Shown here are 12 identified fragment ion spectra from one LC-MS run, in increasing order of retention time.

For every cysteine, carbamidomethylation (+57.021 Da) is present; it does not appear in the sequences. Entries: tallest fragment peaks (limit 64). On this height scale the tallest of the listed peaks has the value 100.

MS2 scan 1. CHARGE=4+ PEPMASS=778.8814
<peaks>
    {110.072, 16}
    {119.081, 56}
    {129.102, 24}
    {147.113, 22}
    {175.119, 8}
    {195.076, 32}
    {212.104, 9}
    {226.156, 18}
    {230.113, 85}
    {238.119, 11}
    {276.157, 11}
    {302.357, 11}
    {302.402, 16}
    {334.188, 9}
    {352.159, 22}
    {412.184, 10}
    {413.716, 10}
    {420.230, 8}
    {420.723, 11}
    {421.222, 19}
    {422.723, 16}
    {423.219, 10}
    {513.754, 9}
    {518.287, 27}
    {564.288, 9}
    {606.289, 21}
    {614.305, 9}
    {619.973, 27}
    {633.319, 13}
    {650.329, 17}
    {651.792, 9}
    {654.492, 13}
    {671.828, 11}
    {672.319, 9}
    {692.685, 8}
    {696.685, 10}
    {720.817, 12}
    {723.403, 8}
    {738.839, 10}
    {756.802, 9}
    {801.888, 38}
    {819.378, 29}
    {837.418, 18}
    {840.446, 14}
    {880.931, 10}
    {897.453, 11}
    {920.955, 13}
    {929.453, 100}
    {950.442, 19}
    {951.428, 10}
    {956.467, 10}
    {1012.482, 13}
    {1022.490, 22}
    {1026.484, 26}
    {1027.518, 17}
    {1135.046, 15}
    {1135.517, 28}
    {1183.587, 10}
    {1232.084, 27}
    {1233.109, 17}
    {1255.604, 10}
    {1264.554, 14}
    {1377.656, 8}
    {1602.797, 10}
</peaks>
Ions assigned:
y1 +K	147.113
y5	518.287
y6 +D	633.319
y8 +GE	819.378
y9 +M	950.442
y11 +GQ	1135.517
y12 +E	1264.554
y13 +L	1377.656
y15 +PK	1602.797
y15(2+)	801.888
y16(2+) +A	837.418
y17(2+) +S	880.931
y18(2+) +P	929.453
y18(3+)	619.973
y20(2+) +GE	1022.490
y22(2+) +PQ	1135.046
y23(2+) +P	1183.587
y24(2+) +P	1232.084
b2 +TQ	230.113
b6	650.329
b8(2+) +PP	422.723
b12	1255.604
y1-H2O	129.102
y18-NH3(2+)	920.955
b2-H2O	212.104
b8-H2O(2+)	413.716
internal PK	226.156
internal PVH	334.188
internal PQGE	412.184
internal PPPQ	420.230
internal PVHS	421.222
internal PPPQGE	606.289
H immonium	110.072
b8(2+) M+1	423.219
Proposed peptide: TQPVHSPPPQGEPSAPKLEGQMGEDGNSIK, almost certain
Precursor mass error: +1.1 ppm
Bonds covered: 17 of 29
Source protein: Neural cell adhesion molecule 1 (Ncam1, A0A0A6YY91)
Order taken from the database: T1-Q2, P3-S6, P9-Q10, G11-E12, P16-K17, G20-Q21, G23-E24, G26-I29

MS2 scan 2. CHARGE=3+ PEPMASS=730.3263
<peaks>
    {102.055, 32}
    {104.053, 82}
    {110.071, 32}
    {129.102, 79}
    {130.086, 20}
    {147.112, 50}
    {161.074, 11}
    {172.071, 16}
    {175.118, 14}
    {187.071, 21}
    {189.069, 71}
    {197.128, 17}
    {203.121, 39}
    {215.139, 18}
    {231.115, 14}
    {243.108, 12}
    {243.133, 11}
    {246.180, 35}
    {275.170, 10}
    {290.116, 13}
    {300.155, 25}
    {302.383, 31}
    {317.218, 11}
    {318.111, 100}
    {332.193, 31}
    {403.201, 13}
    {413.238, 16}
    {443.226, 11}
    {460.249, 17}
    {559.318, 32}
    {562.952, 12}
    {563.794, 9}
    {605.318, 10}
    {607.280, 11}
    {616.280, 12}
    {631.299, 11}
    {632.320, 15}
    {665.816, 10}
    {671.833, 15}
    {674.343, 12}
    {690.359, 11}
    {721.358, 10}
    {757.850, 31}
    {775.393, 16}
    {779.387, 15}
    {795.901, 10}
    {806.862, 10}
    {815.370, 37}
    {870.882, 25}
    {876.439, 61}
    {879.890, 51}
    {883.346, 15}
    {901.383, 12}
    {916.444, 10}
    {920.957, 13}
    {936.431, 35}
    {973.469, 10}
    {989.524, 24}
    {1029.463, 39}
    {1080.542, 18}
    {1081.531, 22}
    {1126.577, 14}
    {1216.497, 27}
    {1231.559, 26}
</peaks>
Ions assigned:
y1 +K	147.112
y2 +Q	275.170
y3 +G	332.193
y4 +Q	460.249
y5 +V	559.318
y6 +D	674.343
y7 +T	775.393
y8 +T	876.439
y9 +I	989.524
y10 +H	1126.577
y10(2+)	563.794
y12(2+) +TD	671.833
y14(2+) +GD	757.850
y15(2+) +D	815.370
y16(2+) +E	879.890
y17(2+) +I	936.431
y19(2+) +GE	1029.463
b2 +MG	189.069
b3 +E	318.111
y1-H2O	129.102
y1-NH3	130.086
y4-NH3	443.226
y15-NH3(2+)	806.862
y16-H2O(2+)	870.882
a2	161.074
a3	290.116
internal GE	187.071
internal IT-H2O	197.128
internal IT	215.139
internal EI	243.133
internal GEI	300.155
E immonium	102.055
M immonium	104.053
H immonium	110.071
Proposed peptide: MGEIEDGDTDHITTDVQGQK, almost certain
Precursor mass error: -0.9 ppm
Bonds covered: 17 of 19
Order taken from the database: G7-D8, T9-D10

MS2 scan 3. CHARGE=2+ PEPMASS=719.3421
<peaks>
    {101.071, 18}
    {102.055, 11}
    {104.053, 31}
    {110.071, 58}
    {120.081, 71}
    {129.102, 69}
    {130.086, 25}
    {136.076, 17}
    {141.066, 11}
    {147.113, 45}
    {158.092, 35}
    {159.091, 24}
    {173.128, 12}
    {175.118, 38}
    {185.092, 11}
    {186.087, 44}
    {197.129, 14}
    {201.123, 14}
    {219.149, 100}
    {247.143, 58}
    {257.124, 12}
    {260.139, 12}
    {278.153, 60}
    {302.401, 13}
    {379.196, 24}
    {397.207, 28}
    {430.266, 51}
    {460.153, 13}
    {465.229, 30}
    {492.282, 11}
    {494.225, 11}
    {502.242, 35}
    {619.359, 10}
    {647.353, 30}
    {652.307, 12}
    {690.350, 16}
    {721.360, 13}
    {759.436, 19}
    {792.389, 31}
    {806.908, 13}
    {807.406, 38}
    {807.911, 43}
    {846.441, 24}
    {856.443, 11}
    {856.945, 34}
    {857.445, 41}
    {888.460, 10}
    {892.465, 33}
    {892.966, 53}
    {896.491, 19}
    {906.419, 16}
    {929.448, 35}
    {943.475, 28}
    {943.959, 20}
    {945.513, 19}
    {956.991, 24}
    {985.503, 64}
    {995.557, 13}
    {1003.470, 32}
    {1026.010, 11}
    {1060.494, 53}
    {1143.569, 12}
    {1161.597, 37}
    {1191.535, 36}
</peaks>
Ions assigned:
y1 +K	147.113
y4 +PSV	430.266
y6 +ME	690.350
y8 +SE	906.419
y9 +P	1003.470
y9(2+)	502.242
y10 +G	1060.494
y11 +M	1191.535
b2 +FV	247.143
y1-H2O	129.102
y1-NH3	130.086
a2	219.149
E immonium	102.055
M immonium	104.053
F immonium	120.081
Proposed peptide: FVMGPSEMEPSVK, almost certain
Precursor mass error: +1.2 ppm
Bonds covered: 7 of 12
Order taken from the database: F1-V2, S6-E7, M8-E9, P10-V12

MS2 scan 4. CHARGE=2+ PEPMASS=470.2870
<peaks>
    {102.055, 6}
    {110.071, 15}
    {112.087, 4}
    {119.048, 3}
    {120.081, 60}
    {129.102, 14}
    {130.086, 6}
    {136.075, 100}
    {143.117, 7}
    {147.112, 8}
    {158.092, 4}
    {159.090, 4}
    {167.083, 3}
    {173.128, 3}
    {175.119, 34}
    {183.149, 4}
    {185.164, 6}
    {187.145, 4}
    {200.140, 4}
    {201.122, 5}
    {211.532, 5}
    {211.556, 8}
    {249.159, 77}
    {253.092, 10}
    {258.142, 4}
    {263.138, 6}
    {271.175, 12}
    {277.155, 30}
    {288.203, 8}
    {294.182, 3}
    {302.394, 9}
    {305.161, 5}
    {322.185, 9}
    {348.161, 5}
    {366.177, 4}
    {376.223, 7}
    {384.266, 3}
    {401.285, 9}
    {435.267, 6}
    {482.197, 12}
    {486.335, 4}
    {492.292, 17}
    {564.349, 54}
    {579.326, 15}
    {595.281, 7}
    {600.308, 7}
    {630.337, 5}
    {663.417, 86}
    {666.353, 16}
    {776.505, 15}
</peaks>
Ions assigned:
y1 +R	175.119
y2 +L	288.203
y3 +I	401.285
y4 +Y	564.349
y5 +V	663.417
y6 +L	776.505
b2 +YL	277.155
b3 +V	376.223
y1-NH3	158.092
y2-NH3	271.175
a2	249.159
internal VY	263.138
R-NH3 immonium	112.087
Y immonium	136.075
Proposed peptide: YLVYILR, almost certain
Precursor mass error: +0.5 ppm
Bonds covered: 6 of 6
Order taken from the database: none

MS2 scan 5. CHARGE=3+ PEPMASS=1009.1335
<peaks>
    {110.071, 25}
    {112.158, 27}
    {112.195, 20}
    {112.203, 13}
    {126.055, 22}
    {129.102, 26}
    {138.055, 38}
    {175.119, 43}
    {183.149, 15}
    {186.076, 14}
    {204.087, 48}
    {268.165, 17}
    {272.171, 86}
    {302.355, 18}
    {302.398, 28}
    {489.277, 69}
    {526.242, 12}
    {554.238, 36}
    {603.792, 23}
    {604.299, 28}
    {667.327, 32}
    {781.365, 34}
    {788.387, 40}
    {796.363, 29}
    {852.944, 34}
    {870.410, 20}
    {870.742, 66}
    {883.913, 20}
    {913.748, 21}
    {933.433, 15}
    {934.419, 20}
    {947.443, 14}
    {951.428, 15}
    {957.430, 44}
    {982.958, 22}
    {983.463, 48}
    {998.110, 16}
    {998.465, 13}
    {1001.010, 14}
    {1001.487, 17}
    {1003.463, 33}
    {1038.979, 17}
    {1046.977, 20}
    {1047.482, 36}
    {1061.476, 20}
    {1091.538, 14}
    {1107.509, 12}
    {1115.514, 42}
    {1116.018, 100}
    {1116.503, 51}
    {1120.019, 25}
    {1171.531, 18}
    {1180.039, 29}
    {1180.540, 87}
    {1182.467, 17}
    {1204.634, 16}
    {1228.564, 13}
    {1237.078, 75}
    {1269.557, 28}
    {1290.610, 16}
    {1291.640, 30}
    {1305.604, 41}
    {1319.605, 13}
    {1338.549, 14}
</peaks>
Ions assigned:
y1 +R	175.119
y4 +VTN	489.277
y5 +D	604.299
y7 +SP	788.387
y10(2+) +FRD	603.792
y16(2+)	947.443
y17(2+) +A	982.958
y18(2+) +Q	1046.977
y19(2+) +H	1115.514
y20(2+) +E	1180.039
b5	554.238
b6 +L	667.327
b7 +E	796.363
b8 +H	933.433
b9 +Q	1061.476
b14(2+)	781.365
y20-NH3(2+)	1171.531
a2	129.102
a5	526.242
prec-NH3(3+)	1003.463
H immonium	110.071
y17(2+) M+1	983.463
y18(2+) M+1	1047.482
y19(2+) M+1	1116.018
y19(2+) M+2	1116.503
Proposed peptide: GVMEHLEHQAQGFPEEFRDSPDVTNR, highly likely
Precursor mass error: +0.1 ppm
Bonds covered: 12 of 25
Source protein: Spectrin beta chain, erythrocytic (Sptb, P15508)
Order taken from the database: G1-H5, Q11-P14, F17-D19, S20-P21, V23-N25

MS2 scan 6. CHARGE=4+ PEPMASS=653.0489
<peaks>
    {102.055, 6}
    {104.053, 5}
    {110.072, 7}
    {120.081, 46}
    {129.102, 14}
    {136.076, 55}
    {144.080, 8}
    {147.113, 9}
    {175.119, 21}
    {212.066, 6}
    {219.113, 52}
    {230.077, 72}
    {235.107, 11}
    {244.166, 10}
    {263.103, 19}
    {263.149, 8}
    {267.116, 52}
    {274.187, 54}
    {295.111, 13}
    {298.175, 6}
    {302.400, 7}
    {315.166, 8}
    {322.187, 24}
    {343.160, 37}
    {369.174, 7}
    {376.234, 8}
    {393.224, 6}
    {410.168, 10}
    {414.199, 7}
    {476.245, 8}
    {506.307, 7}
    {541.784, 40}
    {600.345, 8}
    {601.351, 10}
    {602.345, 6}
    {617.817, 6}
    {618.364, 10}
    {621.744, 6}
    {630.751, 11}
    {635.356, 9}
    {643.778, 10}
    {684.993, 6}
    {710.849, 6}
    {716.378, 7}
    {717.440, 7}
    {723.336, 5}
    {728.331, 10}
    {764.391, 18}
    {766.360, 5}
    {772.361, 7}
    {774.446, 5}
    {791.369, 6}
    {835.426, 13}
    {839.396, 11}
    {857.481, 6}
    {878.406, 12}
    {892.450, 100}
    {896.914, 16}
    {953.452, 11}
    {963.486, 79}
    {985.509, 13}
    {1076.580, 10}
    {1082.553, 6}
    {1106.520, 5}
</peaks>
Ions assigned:
y1 +R	175.119
y2 +V	274.187
y4 +SD	476.245
y6 +HD	728.331
y10(2+)	617.817
y12(2+) +AD	710.849
y14(2+) +EQ	839.396
y15(2+) +D	896.914
y16(2+) +L	953.452
y17(3+) +F	684.993
y18(3+) +D	723.336
y19(3+) +F	772.361
b2 +YM	295.111
y13-NH3(2+)	766.360
a2	267.116
internal ADK	315.166
internal FDF	410.168
E immonium	102.055
M immonium	104.053
H immonium	110.072
F immonium	120.081
Y immonium	136.076
Proposed peptide: YMFDFLDEQADKHQIHDSDVR, almost certain
Precursor mass error: +0.5 ppm
Bonds covered: 12 of 20
Order taken from the database: Y1-M2, E8-Q9, A10-D11, K12-I15, H16-D17, S18-D19

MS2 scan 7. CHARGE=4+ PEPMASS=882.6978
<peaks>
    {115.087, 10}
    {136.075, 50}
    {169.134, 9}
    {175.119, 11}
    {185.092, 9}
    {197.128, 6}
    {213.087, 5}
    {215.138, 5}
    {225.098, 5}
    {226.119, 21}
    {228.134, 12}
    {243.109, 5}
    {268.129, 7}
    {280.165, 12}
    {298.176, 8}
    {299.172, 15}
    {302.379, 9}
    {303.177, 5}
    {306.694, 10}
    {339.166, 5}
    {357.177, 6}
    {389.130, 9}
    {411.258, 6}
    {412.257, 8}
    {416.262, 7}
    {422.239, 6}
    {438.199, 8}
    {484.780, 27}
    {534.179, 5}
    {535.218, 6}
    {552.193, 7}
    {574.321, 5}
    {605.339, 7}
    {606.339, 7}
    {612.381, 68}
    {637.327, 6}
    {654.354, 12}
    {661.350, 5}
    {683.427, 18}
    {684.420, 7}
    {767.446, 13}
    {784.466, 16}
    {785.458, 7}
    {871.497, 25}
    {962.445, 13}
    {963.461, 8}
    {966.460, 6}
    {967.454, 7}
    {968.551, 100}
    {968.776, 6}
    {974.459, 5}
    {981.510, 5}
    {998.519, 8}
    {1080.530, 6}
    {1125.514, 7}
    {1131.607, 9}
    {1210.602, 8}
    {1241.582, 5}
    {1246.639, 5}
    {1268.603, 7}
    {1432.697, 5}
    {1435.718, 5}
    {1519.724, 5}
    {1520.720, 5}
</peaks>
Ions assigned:
y1 +R	175.119
y2 +Q	303.177
y3 +I	416.262
y5 +PV	612.381
y5(2+)	306.694
y6 +A	683.427
y7 +T	784.466
y8 +S	871.497
y9 +P	968.551
y9(2+)	484.780
y10 +Y	1131.607
y11 +D	1246.639
y13 +GE	1432.697
y14 +S	1519.724
b2 +VQ	228.134
b3 +A	299.172
b4 +I	412.257
b6 +NQ	654.354
b7 +L	767.446
b10 +GSS	998.519
b12 +PD	1210.602
b14 +PQ	1435.718
y5-NH3(2+)	298.176
b6-NH3	637.327
b10-NH3	981.510
internal PV-CO	169.134
internal SP	185.092
internal PV	197.128
internal PD	213.087
internal TL	215.138
internal PQ	226.119
internal NQ	243.109
internal PSTA	357.177
internal SGED	389.130
internal PVTL	411.258
internal PQPV	422.239
internal PDPQ	438.199
internal PVTLY	574.321
internal PVTLYS	661.350
Y immonium	136.075
y6 M+1	684.420
y7 M+1	785.458
y14 M+1	1520.720
Proposed peptide: VQAINQLGSSPDPQPVTLYSGEDYPSTAPVIQR, almost certain
Precursor mass error: +1.2 ppm
Bonds covered: 20 of 32
Source protein: Neural cell adhesion molecule L1-like protein (Chl1, P70232)
Order taken from the database: V1-Q2, N5-Q6, G8-S10, P11-D12, P13-Q14, P15-Y19, G21-E22, P29-V30

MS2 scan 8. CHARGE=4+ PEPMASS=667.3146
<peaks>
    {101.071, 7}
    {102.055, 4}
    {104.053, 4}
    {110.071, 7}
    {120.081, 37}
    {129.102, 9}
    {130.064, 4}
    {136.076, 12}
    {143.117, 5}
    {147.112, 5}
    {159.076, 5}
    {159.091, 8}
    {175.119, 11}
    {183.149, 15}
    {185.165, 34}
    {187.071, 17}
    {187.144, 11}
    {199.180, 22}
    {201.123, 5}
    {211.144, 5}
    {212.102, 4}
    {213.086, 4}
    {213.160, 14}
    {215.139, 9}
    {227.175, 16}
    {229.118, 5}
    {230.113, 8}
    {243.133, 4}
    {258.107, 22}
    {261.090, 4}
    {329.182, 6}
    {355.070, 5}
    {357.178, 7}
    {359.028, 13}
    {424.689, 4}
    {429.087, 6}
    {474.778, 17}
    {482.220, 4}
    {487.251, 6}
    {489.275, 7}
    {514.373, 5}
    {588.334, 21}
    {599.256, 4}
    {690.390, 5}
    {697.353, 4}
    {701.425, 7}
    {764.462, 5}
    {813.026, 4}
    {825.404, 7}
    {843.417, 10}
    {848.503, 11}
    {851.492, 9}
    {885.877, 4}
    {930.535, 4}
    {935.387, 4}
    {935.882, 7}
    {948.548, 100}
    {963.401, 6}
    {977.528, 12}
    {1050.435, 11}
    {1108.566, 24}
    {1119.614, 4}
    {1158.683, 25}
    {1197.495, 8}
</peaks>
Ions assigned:
y1 +R	175.119
y4 +KGE	489.275
y7(2+) +DED	424.689
y8 +D	963.401
y9 +S	1050.435
y10 +F	1197.495
y10(2+)	599.256
y15(2+)	935.387
b2 +IV	213.160
b14-H2O(2+)	843.417
a2	185.165
Q immonium	101.071
E immonium	102.055
H immonium	110.071
F immonium	120.081
W immonium	159.091
y15(2+) M+1	935.882
Proposed peptide: IVETLIQHSDWFFSDDEDKGER, highly likely
Precursor mass error: -0.1 ppm
Bonds covered: 8 of 21
Order taken from the database: I1-V2, E3-Q7, H8-F12, D16-D18, K19-E21
Probable co-eluting peptide: GEAVGSITQPLPSSYLIIR [z=3] - b2 187.071, b3 258.107, b4 357.178, y4 514.373, y6 764.462, y7 851.492, y8 948.548, y10 1158.683

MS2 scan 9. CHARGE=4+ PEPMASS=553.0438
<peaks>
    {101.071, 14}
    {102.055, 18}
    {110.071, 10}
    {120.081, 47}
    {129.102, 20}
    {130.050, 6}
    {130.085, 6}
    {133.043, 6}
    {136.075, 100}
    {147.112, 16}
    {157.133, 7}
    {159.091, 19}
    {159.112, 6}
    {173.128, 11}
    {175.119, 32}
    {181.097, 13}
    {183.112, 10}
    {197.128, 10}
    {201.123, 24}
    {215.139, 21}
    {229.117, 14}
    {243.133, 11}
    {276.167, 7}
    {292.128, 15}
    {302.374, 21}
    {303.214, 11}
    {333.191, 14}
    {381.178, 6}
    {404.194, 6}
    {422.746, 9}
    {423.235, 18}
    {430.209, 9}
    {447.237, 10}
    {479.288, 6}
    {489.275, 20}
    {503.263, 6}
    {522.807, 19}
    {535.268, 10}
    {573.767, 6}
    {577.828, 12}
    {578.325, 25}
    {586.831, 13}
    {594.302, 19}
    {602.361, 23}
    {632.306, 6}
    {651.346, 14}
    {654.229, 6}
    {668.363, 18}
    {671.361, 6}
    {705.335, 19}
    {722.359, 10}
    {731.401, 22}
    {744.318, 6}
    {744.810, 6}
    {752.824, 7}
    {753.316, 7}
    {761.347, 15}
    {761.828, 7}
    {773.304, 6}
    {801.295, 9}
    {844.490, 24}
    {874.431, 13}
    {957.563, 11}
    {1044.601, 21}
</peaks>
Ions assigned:
y1 +R	175.119
y2 +K	303.214
y4 +GE	489.275
y5 +L	602.361
y6 +E	731.401
y7 +L	844.490
y7(2+)	422.746
y8 +L	957.563
y8(2+)	479.288
y9 +S	1044.601
y9(2+)	522.807
y10(2+) +Q	586.831
y11(2+) +Y	668.363
b3 +M[Oxidation]KQ	404.194
b4 +V	503.263
b5 +E	632.306
b6 +E	761.347
b6(2+)	381.178
b7 +L	874.431
y10-H2O(2+)	577.828
y10-NH3(2+)	578.325
b4-H2O(2+)	243.133
b6-NH3	744.318
internal SL-CO	173.128
internal SL-H2O	183.112
internal SL	201.123
internal VE	229.117
internal YQ	292.128
Q immonium	101.071
E immonium	102.055
Y immonium	136.075
Proposed peptide: M[Oxidation]KQVEELYQSLLELGEKR, almost certain
Precursor mass error: +0.0 ppm
Bonds covered: 14 of 17
Order taken from the database: M1-Q3, G15-E16

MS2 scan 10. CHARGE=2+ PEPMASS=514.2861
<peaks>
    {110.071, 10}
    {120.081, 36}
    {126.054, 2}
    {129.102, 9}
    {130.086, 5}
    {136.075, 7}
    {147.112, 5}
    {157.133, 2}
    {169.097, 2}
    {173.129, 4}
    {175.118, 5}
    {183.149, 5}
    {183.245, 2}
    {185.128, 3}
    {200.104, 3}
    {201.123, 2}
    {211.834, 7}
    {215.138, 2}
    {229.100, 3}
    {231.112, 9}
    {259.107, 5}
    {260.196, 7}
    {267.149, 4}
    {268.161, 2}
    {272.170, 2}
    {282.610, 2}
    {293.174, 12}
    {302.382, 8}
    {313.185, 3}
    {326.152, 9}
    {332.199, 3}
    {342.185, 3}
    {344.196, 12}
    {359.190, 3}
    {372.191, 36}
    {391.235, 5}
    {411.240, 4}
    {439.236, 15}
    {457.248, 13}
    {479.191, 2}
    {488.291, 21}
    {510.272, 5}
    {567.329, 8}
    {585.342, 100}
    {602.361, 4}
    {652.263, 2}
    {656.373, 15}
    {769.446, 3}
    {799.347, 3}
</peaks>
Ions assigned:
y1 +K	147.112
y2 +L	260.196
y3 +M	391.235
y4 +P	488.291
y5 +P	585.342
y5(2+)	293.174
y6 +A	656.373
b2 +[Gln->pyro-Glu]-QF	259.107
b3 +L	372.191
y1-H2O	129.102
y1-NH3	130.086
a2	231.112
a3	344.196
internal LA-CO	157.133
internal AP	169.097
internal LA	185.128
internal PM	229.100
internal PPM	326.152
internal FLA	332.199
internal PML	342.185
internal PPML	439.236
F immonium	120.081
Proposed peptide: [Gln->pyro-Glu]-QFLAPPMLK, almost certain
Precursor mass error: +0.4 ppm
Bonds covered: 7 of 8
Order taken from the database: Q1-F2

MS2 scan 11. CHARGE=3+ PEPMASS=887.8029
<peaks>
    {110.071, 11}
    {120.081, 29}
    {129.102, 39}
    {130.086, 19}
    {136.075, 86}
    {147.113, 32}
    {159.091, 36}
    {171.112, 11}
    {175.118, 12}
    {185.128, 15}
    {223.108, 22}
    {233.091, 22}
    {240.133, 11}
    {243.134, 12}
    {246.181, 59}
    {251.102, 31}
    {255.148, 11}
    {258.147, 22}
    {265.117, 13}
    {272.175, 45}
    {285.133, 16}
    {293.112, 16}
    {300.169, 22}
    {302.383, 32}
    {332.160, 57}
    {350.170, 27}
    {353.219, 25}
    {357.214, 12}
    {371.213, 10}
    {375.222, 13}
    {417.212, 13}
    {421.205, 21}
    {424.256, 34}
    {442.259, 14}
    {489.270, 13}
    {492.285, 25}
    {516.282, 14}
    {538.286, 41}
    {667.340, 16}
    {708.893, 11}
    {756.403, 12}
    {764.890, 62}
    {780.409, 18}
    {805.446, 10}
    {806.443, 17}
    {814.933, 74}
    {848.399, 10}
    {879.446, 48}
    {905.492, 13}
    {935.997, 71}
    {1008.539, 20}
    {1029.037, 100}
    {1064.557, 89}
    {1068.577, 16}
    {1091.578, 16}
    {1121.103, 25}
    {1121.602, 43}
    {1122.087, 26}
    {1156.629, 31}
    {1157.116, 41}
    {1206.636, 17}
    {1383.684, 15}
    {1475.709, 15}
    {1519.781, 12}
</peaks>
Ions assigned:
y1 +K	147.113
y2 +V	246.181
y3 +E	375.222
y4 +Y	538.286
y6 +LE	780.409
y12(2+)	708.893
y14(2+) +PD	814.933
y15(2+) +E	879.446
y16(2+) +L	935.997
y17(2+) +W	1029.037
y18(2+) +A	1064.557
y19(2+) +L	1121.103
y20(2+) +A	1156.629
b2 +YS	251.102
b3 +V	350.170
b4 +A	421.205
y1-H2O	129.102
y1-NH3	130.086
y3-H2O	357.214
b2-H2O	233.091
b3-H2O	332.160
b5-H2O	516.282
b12-H2O	1383.684
a2	223.108
internal VA	171.112
internal AL	185.128
internal SVA-H2O	240.133
internal LE	243.134
internal SVA	258.147
internal EY-CO	265.117
internal WL-CO	272.175
internal EY	293.112
internal WL	300.169
internal LAW	371.213
Y immonium	136.075
W immonium	159.091
y19(2+) M+1	1121.602
y19(2+) M+2	1122.087
y20(2+) M+1	1157.116
Proposed peptide: YSVALAWLEPDRPNGVILEYEVK, almost certain
Precursor mass error: +0.7 ppm
Bonds covered: 14 of 22
Order taken from the database: Y1-S2, P10-D11, R12-I17, L18-E19

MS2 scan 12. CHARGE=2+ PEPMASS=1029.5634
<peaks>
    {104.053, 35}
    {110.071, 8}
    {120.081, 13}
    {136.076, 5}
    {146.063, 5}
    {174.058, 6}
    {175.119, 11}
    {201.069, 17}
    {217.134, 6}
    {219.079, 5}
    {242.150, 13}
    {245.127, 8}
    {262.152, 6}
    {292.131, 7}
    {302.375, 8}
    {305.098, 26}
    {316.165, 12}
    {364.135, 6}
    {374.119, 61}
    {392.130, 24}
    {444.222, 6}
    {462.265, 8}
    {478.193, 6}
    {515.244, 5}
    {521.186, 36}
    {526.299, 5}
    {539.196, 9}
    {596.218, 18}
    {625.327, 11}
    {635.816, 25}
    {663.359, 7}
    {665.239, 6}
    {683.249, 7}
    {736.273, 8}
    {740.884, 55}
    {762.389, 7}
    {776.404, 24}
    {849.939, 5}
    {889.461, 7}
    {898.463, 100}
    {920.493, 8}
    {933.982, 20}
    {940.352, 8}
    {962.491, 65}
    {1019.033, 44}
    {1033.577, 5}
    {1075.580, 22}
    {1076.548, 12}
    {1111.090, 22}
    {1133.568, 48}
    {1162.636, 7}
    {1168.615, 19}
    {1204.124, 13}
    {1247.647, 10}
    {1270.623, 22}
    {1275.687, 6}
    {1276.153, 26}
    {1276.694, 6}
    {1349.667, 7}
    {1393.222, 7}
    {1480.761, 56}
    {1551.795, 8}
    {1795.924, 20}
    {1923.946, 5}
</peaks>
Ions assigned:
y1 +R	175.119
y8	920.493
y9 +I	1033.577
b2 +LQ	242.150
Y immonium	136.076
Proposed peptide: LQIADELLEINGQILYGR, highly likely or LVWANRHRELEAALHSR, less likely
The evidence is split between these peptides.
Precursor mass error: -1.7 ppm
Bonds covered: 4 of 17
Order taken from the database: L1-Q2, I3-E9, N11-G17

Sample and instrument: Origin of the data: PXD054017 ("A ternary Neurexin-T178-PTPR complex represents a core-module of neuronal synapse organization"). Species listed for the study: Mus musculus and Rattus norvegicus. Conditions of this sample: material: brain membrane fraction; treatment: none (input membranes); method: Q Exactive HF-X, HCD top25. enzyme=trypsin. The spectra were recorded with HCD fragmentation.